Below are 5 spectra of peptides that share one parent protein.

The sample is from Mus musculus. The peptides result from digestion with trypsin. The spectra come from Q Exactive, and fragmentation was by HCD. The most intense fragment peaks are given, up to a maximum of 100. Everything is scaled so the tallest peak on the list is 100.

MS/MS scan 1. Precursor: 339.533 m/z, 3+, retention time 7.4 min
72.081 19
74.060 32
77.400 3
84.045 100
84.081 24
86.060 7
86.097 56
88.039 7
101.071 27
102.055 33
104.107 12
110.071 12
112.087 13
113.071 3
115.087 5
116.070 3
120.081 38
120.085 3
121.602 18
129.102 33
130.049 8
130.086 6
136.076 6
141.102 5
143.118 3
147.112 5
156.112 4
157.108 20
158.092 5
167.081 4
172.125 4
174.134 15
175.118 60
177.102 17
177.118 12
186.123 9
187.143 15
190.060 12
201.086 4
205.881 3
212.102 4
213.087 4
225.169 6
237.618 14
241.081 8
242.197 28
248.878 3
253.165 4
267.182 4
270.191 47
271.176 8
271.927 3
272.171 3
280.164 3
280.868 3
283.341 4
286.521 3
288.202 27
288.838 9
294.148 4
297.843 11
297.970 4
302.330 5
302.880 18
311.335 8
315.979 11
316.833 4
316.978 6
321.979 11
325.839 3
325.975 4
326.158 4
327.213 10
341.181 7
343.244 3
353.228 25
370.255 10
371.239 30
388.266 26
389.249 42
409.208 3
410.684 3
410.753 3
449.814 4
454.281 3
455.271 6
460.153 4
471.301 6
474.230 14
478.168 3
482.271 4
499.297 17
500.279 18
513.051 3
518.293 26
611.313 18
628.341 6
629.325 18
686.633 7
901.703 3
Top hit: RITQETIR (confident)
Fragment annotation: 74.06 [immonium T]; 84.05 [immonium E-H2O]; 86.10 [immonium L/I]; 101.07 [immonium Q]; 102.06 [immonium E]; 112.09 [immonium R-NH3]; 157.11 [y1-H2O]; 158.09 [y1-NH3]; 175.12 [y1]; 177.12 [b3-H2O++]; 186.12 [b3++]; 242.20 [a2]; 253.17 [b2-NH3]; 270.19 [b2]; 271.18 [y2-NH3]; 288.20 [y2]; 343.24 [a3]; 353.23 [b3-H2O]; 371.24 [b3]; 389.25 [y3]; 471.30 [a4]; 482.27 [b4-NH3]; 499.30 [b4]; 500.28 [y4-H2O]; 518.29 [y4]; 611.31 [b5-NH3]; 628.34 [b5]; 629.33 [y5-NH3]

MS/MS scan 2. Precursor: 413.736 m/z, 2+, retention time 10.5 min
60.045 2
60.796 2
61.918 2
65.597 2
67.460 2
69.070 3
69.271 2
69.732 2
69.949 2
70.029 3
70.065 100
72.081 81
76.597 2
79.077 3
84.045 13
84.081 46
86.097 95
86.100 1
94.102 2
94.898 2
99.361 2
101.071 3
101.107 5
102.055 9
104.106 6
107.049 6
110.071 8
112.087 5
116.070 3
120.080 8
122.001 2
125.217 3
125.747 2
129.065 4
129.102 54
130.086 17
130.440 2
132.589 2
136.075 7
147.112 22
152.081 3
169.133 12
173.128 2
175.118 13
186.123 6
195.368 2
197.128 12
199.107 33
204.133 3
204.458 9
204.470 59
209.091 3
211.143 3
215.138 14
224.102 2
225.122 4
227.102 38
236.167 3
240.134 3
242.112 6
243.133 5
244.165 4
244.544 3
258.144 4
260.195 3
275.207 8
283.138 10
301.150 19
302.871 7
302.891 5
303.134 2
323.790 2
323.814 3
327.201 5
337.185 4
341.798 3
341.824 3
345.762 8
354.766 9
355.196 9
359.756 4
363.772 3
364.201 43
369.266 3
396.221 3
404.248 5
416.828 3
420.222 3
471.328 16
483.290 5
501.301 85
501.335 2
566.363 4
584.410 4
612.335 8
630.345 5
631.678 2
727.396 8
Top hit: VPEEPKK (fairly confident)
Fragment annotation: 70.07 [immonium P]; 72.08 [immonium V]; 84.05 [immonium E-H2O]; 84.08 [immonium K-NH3]; 101.11 [immonium K]; 102.06 [immonium E]; 129.10 [y1-H2O]; 130.09 [y1-NH3]; 147.11 [y1]; 169.13 [a2]; 197.13 [b2]; 275.21 [y2]; 355.20 [y6-H2O++]; 364.20 [y6++]; 483.29 [y4-H2O]; 501.30 [y4]; 612.34 [y5-H2O]; 630.35 [y5]; 727.40 [y6]

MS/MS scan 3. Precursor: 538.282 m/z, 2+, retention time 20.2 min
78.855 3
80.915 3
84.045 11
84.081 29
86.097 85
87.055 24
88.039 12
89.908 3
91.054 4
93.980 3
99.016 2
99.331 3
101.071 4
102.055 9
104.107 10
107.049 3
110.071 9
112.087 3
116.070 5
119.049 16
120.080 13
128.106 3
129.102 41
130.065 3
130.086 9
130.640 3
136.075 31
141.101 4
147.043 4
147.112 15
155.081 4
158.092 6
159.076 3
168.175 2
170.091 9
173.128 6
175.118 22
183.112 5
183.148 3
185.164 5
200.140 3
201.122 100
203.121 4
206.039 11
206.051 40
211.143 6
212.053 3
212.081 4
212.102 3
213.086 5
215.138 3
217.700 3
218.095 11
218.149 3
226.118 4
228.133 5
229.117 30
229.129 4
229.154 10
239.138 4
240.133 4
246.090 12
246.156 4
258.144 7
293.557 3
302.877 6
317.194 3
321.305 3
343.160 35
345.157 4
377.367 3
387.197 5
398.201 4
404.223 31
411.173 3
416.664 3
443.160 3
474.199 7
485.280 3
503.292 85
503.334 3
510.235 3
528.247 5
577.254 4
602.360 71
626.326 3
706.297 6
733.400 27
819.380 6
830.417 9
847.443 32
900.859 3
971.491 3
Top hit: DLNMVVSAAR (confident)
Fragment annotation: 86.10 [immonium L/I]; 87.06 [immonium N]; 88.04 [a1]; 112.09 [immonium R-NH3]; 158.09 [y1-NH3]; 159.08 [int(SA)]; 175.12 [y1]; 200.14 [int(LN-CO)]; 201.12 [a2]; 218.10 [int(NM-CO)]; 228.13 [int(LN)]; 229.12 [b2]; 229.13 [y2-NH3]; 240.13 [int(VSA-H2O)]; 246.09 [int(NM)]; 246.16 [y2]; 258.14 [int(VSA)]; 317.19 [y3]; 343.16 [b3]; 345.16 [int(NMV)]; 387.20 [y4-NH3]; 404.22 [y4]; 474.20 [b4]; 485.28 [y5-H2O]; 503.29 [y5]; 602.36 [y6]; 733.40 [y7]; 847.44 [y8]

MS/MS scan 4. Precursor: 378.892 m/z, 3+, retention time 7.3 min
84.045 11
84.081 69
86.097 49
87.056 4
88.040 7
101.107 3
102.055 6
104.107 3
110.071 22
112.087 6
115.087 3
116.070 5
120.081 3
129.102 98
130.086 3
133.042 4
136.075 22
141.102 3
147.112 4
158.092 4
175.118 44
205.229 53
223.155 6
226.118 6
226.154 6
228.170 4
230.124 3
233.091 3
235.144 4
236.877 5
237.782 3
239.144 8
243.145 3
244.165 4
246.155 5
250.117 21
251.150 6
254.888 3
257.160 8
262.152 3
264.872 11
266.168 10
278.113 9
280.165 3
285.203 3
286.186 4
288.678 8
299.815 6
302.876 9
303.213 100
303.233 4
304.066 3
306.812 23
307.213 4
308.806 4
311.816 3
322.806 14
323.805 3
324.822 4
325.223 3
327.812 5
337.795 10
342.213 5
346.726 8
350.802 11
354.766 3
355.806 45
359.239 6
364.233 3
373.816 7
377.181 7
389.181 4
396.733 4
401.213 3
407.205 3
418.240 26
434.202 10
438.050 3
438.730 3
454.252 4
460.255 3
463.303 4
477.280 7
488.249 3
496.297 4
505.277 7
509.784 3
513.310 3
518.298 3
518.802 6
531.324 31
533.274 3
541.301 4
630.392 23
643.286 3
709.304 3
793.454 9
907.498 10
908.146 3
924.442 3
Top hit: VKNYVIDKR (confident)
Fragment annotation: 84.08 [immonium K-NH3]; 86.10 [immonium L/I]; 87.06 [immonium N]; 88.04 [immonium D]; 101.11 [immonium K]; 112.09 [immonium R-NH3]; 136.08 [immonium Y]; 158.09 [y1-NH3]; 175.12 [y1]; 228.17 [b2]; 257.16 [y4-H2O++]; 266.17 [y4++]; 285.20 [y2-H2O]; 286.19 [y2-NH3]; 303.21 [y2]; 342.21 [b3]; 377.18 [int(NYV)]; 401.21 [y3-NH3]; 418.24 [y3]; 454.25 [y7++]; 477.28 [a4]; 488.25 [b4-NH3]; 505.28 [b4]; 509.78 [y8-NH3++]; 513.31 [y4-H2O]; 518.30 [y8++]; 531.32 [y4]; 630.39 [y5]; 793.45 [y6]; 907.50 [y7]

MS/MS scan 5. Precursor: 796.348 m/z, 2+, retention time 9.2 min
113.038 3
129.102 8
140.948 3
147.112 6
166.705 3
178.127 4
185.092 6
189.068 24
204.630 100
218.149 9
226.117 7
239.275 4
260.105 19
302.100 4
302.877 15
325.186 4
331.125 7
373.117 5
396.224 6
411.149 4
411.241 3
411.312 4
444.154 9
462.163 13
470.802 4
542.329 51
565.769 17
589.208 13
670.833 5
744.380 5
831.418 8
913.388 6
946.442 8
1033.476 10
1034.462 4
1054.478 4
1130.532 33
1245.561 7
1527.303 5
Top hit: MGASDPSDSSDPQVAK (confident)
Fragment annotation: 129.10 [y1-H2O]; 147.11 [y1]; 185.09 [int(PS)]; 189.07 [b2]; 218.15 [y2]; 226.12 [int(PQ)]; 260.11 [b3]; 325.19 [int(PQV)]; 331.13 [int(GASD)]; 396.22 [int(PQVA)]; 444.15 [b5-H2O]; 462.16 [b5]; 542.33 [y5]; 565.77 [y11++]; 589.21 [int(PSDSSD)]; 744.38 [y7]; 831.42 [y8]; 946.44 [y9]; 1033.48 [y10]; 1130.53 [y11]; 1245.56 [y12]

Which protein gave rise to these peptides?
Titin (Ttn, A2ASS6).